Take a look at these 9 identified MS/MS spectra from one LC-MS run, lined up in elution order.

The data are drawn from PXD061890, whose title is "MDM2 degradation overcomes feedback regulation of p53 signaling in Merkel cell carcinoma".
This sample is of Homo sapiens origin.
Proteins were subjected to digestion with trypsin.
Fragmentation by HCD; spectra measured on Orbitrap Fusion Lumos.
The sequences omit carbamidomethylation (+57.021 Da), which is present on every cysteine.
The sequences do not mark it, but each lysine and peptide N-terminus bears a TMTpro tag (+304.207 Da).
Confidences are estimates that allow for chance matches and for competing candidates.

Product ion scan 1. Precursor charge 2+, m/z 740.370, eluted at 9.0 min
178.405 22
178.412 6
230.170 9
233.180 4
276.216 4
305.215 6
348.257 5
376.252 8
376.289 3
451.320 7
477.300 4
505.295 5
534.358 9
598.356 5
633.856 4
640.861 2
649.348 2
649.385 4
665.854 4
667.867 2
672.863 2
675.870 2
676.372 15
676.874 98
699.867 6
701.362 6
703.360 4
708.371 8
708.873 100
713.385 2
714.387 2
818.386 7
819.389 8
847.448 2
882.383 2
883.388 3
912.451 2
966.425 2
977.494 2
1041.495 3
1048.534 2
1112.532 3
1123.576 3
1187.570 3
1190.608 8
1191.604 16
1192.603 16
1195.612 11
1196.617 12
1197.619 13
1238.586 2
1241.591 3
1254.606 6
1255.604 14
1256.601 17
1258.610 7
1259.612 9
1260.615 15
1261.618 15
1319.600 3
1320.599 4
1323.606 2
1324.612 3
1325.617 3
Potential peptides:
#1 AEM(+15.99)DDM(+15.99)K (confidence 90%)
Monoisotopic mass: 1478.7242 Da; Bond coverage: 5 of 6; Protein's organism: Homo sapiens; Neutral mass: 1478.725 Da
Marked peaks: intact tag at 305.215, a1 at 348.257, b1 at 376.252, y1 at 451.320, a2 at 477.300, b2 at 505.295, y2-CH4SO at 534.358, y2 at 598.356, y3-CH4SO at 649.385, b4-CH4SO at 703.360, parent-CH4SO++ at 708.371, y3 at 713.385, b5-CH4SO at 818.386, b5 at 882.383

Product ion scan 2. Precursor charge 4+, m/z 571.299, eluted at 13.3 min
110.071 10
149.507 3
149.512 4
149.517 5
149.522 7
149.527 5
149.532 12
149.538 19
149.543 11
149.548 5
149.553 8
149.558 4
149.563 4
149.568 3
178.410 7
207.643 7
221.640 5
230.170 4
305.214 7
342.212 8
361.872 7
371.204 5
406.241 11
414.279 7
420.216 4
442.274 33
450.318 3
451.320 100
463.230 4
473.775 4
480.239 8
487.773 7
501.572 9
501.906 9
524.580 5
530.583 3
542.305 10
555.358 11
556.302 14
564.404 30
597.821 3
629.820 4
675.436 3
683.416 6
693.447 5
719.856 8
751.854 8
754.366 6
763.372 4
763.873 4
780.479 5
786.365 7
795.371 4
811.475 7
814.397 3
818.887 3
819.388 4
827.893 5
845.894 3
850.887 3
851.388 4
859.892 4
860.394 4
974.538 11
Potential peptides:
#1 HIQQYHM(+15.99)EDSEIK (confidence 99%)
Monoisotopic mass: 2281.1658 Da; Bond coverage: 12 of 12; Protein's organism: Homo sapiens; Neutral mass: 2281.167 Da
Marked peaks: imm(H) at 110.071, b1++ at 221.640, intact tag at 305.214, b3++ at 342.212, b6+++ at 371.204, b4++ at 406.241, a1 at 414.279, b7+++ at 420.216, b1 at 442.274, y1 at 451.320, b8+++ at 463.230, b5++ at 487.773, b9+++ at 501.572, b9+++ 13C at 501.906, b10+++ at 530.583, b2 at 555.358, b6++ at 556.302, y2 at 564.404, b7++ at 629.820, y3-H2O at 675.436, b3 at 683.416, y3 at 693.447, b9++ at 751.854, y4 at 780.479, b10-H2O++ at 786.365, b10++ at 795.371, b4 at 811.475, b11-H2O++ at 850.887, b11-H2O++ 13C at 851.388, b11++ at 859.892, b11++ 13C at 860.394, b5 at 974.538

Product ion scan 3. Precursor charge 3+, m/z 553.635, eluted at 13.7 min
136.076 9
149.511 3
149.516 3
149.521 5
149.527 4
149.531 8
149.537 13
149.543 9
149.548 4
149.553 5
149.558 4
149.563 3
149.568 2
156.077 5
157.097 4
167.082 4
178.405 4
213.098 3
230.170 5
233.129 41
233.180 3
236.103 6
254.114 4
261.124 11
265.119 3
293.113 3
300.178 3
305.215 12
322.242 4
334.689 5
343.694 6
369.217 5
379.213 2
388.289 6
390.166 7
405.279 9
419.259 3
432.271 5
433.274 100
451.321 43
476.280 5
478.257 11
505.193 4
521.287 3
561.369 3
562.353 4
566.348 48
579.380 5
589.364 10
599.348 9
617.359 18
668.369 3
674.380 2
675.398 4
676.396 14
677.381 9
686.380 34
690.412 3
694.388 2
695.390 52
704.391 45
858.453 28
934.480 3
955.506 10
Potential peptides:
#1 QPSSPYEDK (confidence 99%)
Monoisotopic mass: 1657.8808 Da; Bond coverage: 7 of 8; Protein's organism: Homo sapiens; Neutral mass: 1657.883 Da
Marked peaks: imm(Y) at 136.076, internal PY-CO at 233.129, internal PY at 261.124, internal YE-CO at 265.119, internal YE at 293.113, intact tag at 305.215, internal PYE at 390.166, a1 at 405.279, b1 at 433.274, y1 at 451.321, y5++ at 478.257, internal PYED at 505.193, y2 at 566.348, a3 at 589.364, b3-H2O at 599.348, b3 at 617.359, a4 at 676.396, y3-H2O at 677.381, b4-H2O at 686.380, y3 at 695.390, b4 at 704.391, y4 at 858.453, y5 at 955.506

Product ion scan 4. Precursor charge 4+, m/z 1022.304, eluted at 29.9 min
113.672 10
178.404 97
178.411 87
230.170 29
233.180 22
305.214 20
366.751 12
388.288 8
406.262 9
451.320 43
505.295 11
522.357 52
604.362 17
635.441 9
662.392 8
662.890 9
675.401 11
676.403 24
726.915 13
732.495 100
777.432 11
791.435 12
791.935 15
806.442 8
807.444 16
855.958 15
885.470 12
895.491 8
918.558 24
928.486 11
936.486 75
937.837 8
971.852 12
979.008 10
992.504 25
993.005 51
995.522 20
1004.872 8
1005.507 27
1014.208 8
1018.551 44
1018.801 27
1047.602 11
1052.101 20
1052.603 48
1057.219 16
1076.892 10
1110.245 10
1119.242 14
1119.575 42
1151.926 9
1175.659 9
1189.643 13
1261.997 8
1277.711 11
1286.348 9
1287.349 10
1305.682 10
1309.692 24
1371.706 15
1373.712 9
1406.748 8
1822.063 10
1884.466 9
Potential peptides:
#1 TLEENKEEEGSEPPKAETQEGEPIAK (confidence 99%)
Monoisotopic mass: 4085.1798 Da; Bond coverage: 14 of 25; Protein's organism: Homo sapiens; Neutral mass: 4085.187 Da
Marked peaks: intact tag at 305.214, y4++ at 366.751, b1 at 406.262, y1 at 451.320, y2 at 522.357, y3 at 635.441, b6++ at 662.392, b6++ 13C at 662.890, b7++ at 726.915, y4 at 732.495, b4 at 777.432, b8++ at 791.435, b8++ 13C at 791.935, b9++ at 855.958, y6 at 918.558, b12++ at 992.504, b12++ 13C at 993.005, y7 at 1047.602, y14++ at 1052.101, y14++ 13C at 1052.603, y8 at 1175.659, y20-NH3++ at 1373.712

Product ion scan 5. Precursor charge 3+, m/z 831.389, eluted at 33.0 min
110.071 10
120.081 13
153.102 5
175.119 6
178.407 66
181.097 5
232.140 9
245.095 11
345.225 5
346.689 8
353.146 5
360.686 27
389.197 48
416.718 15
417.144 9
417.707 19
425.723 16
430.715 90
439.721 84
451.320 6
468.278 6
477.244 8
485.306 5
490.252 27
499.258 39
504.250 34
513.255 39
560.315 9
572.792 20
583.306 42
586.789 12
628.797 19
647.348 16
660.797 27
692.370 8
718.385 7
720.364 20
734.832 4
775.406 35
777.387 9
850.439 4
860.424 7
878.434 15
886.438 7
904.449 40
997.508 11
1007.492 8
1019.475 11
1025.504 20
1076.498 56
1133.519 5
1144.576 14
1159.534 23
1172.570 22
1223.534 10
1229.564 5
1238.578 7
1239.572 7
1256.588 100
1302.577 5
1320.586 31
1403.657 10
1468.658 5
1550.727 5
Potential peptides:
#1 YDHGTFFPM(+15.99)GDEGASSQIGR (confidence 99%)
Monoisotopic mass: 2491.1399 Da; Bond coverage: 18 of 19; Protein's organism: Homo sapiens; Neutral mass: 2491.145 Da
Marked peaks: imm(H) at 110.071, imm(F) at 120.081, y1 at 175.119, y2 at 232.140, internal PM(+15.99) at 245.095, y3 at 345.225, b3++ at 360.686, b4++ at 389.197, internal PM(+15.99)GD at 417.144, b5-H2O++ at 430.715, b5++ at 439.721, b1 at 468.278, b6-H2O++ at 504.250, b6++ at 513.255, y5 at 560.315, b2 at 583.306, b7++ at 586.789, y13-CH4SO++ at 628.797, y6 at 647.348, y13++ at 660.797, a3 at 692.370, y7 at 718.385, b3 at 720.364, y8 at 775.406, b4 at 777.387, a5 at 850.439, b5-H2O at 860.424, b5 at 878.434, y9-H2O at 886.438, y9 at 904.449, a6 at 997.508, b6-H2O at 1007.492, y10 at 1019.475, b6 at 1025.504, y11 at 1076.498, a7 at 1144.576, y12-CH4SO at 1159.534, b7 at 1172.570, y12 at 1223.534, y13-CH4SO at 1256.588, y13-H2O at 1302.577, y13 at 1320.586, y14-CH4SO at 1403.657, y15-CH4SO at 1550.727

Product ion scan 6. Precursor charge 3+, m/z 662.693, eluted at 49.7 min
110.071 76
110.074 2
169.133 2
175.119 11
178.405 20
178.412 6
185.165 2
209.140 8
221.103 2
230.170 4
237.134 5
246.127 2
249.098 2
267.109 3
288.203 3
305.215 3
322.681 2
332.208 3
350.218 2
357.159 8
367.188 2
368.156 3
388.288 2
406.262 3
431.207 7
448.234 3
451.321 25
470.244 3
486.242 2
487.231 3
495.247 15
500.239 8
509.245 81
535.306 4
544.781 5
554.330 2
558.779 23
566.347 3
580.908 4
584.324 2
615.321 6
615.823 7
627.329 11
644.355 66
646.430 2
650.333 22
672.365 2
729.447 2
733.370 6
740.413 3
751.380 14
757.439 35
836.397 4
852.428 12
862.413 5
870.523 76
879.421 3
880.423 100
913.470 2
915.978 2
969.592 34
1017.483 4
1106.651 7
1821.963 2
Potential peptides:
#1 TEDTEHVIIPVCLR (confidence 99%)
Monoisotopic mass: 1985.0577 Da; Bond coverage: 12 of 13; Protein's organism: Homo sapiens; Neutral mass: 1985.057 Da
Marked peaks: imm(H) at 110.071, y1 at 175.119, internal HV-CO at 209.140, internal HV at 237.134, internal EH-H2O at 249.098, internal EH at 267.109, y2 at 288.203, intact tag at 305.215, y5++ at 322.681, internal HVI at 350.218, internal PVC at 357.159, internal TEH at 368.156, b1 at 406.262, y3-NH3 at 431.207, y3 at 448.234, internal IPVC at 470.244, b6-H2O++ at 500.239, b6++ at 509.245, b2 at 535.306, b7++ at 558.779, b8++ at 615.321, b8++ 13C at 615.823, y5-NH3 at 627.329, y5 at 644.355, b3 at 650.333, b4-H2O at 733.370, y6-NH3 at 740.413, b4 at 751.380, y6 at 757.439, a5 at 852.428, b5-H2O at 862.413, y7 at 870.523, b5 at 880.423, y8 at 969.592, b6 at 1017.483, y9 at 1106.651

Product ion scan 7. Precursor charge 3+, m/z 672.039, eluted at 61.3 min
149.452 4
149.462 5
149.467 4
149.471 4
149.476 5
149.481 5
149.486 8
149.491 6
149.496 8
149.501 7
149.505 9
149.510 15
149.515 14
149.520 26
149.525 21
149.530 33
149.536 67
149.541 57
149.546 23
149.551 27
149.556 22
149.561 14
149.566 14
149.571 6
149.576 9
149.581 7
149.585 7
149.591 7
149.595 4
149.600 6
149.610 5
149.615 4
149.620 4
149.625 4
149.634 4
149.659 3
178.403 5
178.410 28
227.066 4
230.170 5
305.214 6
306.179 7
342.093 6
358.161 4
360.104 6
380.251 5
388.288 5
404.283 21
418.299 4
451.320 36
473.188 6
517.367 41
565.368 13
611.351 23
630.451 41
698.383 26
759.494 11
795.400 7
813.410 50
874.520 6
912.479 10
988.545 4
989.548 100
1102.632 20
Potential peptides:
#1 VILEDDLVDSCK (confidence 99%)
Monoisotopic mass: 2013.0949 Da; Bond coverage: 11 of 11; Protein's organism: Homo sapiens; Neutral mass: 2013.095 Da
Marked peaks: intact tag at 305.214, y2++ at 306.179, internal EDD-H2O at 342.093, internal LED at 358.161, internal EDD at 360.104, b1 at 404.283, y1 at 451.320, internal LEDD at 473.188, b2 at 517.367, y2 at 611.351, b3 at 630.451, y3 at 698.383, b4 at 759.494, y4-H2O at 795.400, y4 at 813.410, b5 at 874.520, y5 at 912.479, b6 at 989.548, b7 at 1102.632

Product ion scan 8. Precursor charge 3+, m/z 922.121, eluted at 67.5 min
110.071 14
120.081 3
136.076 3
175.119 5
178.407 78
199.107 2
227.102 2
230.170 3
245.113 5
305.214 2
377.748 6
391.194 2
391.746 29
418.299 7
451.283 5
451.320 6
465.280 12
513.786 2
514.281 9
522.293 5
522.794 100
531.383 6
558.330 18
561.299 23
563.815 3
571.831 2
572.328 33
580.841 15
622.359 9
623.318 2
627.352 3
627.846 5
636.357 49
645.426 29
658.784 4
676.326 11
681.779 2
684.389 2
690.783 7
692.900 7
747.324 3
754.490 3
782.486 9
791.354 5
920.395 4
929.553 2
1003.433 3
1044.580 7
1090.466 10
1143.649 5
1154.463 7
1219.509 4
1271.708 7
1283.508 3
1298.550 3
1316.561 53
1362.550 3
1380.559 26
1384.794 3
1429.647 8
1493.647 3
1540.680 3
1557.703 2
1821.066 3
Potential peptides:
#1 ILNHFDVQLPESM(+15.99)EDDGLSER (confidence 99%)
Monoisotopic mass: 2763.3346 Da; Bond coverage: 17 of 20; Protein's organism: Homo sapiens; Neutral mass: 2763.341 Da
Marked peaks: imm(H) at 110.071, imm(F) at 120.081, y1 at 175.119, internal PE-CO at 199.107, internal PE at 227.102, intact tag at 305.214, y3 at 391.194, b4++ at 391.746, b1 at 418.299, b5++ at 465.280, b6-H2O++ at 513.786, b6-NH3++ at 514.281, b6++ at 522.794, b2 at 531.383, y5 at 561.299, b7-NH3++ at 563.815, b7++ at 572.328, b8-H2O++ at 627.352, b8-NH3++ at 627.846, b8++ at 636.357, b3 at 645.426, y12-CH4SO++ at 658.784, y6 at 676.326, y12-H2O++ at 681.779, b9-NH3++ at 684.389, y12++ at 690.783, b9++ at 692.900, y13++ at 747.324, a4 at 754.490, b4 at 782.486, y7 at 791.354, y8 at 920.395, b5 at 929.553, y9-CH4SO at 1003.433, b6 at 1044.580, y10-CH4SO at 1090.466, b7 at 1143.649, y10 at 1154.463, y11-CH4SO at 1219.509, b8 at 1271.708, y11 at 1283.508, y12-CH4SO at 1316.561, y12-H2O at 1362.550, y12 at 1380.559, b9 at 1384.794, y13-CH4SO at 1429.647, y13 at 1493.647, y14-CH4SO at 1557.703

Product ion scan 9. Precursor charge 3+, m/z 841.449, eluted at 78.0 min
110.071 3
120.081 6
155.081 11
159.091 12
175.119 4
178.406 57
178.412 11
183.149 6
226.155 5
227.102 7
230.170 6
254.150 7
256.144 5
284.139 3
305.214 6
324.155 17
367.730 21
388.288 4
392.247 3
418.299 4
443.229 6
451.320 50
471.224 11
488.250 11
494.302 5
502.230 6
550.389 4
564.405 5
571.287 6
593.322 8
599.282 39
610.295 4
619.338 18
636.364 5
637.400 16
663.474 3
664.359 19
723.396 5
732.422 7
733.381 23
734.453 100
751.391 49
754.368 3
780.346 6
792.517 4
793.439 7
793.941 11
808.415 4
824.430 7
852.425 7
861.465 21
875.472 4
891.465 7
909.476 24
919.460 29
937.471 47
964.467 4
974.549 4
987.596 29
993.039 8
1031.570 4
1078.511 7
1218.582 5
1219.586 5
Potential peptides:
#1 SSNASWPPEFQPGVPWK (confidence 99%)
Monoisotopic mass: 2521.3251 Da; Bond coverage: 9 of 16; Protein's organism: Homo sapiens; Neutral mass: 2521.325 Da
Marked peaks: imm(F) at 120.081, internal PG at 155.081, imm(W) at 159.091, internal PE at 227.102, internal PGV at 254.150, internal WP-CO at 256.144, internal WP at 284.139, intact tag at 305.214, internal PPE at 324.155, y3++ at 367.730, b1 at 392.247, y1 at 451.320, internal PPEF at 471.224, y6++ at 494.302, internal PEFQ at 502.230, b3 at 593.322, internal PPEFQ at 599.282, a4 at 636.364, y2 at 637.400, b4 at 664.359, a5 at 723.396, b5-H2O at 733.381, y3 at 734.453, b5 at 751.391, y11++ at 793.439, y11++ 13C at 793.941, a6 at 909.476, b6-H2O at 919.460, b6 at 937.471, y6 at 987.596